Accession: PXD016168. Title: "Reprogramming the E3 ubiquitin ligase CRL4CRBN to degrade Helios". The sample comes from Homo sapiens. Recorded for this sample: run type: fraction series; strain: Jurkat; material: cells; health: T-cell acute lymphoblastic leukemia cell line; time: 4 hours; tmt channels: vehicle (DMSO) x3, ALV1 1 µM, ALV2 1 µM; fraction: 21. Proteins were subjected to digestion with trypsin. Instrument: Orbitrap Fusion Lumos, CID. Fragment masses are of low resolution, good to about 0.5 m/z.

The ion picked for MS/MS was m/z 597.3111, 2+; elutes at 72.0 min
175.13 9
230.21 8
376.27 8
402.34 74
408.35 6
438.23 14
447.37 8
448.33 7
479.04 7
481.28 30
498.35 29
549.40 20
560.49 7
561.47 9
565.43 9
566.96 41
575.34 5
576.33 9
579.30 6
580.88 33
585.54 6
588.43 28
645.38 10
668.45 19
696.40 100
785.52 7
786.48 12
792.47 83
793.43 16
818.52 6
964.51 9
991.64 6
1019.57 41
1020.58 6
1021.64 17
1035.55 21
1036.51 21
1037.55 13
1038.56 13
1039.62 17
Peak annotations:
175.13: y1
402.34: b2
481.28: y4-NH3
498.35: y4
549.40: b3
588.43: parent-H2O++
645.38: y5
668.45: a4
696.40: b4
792.47: y6
991.64: a7
1019.57: b7
1020.58: b7 13C
Possible sequences: {"[+229.1629]-GDFFPPER": "very high, 99%"}
Molecular formula: C53[13C]4H81N12[15N]O15
Intensity explained: 58%
Cleavages seen: 4 of 7
From protein: Heterogeneous nuclear ribonucleoprotein M (HNRNPM, P52272)
Neutral mass: 1192.608 Da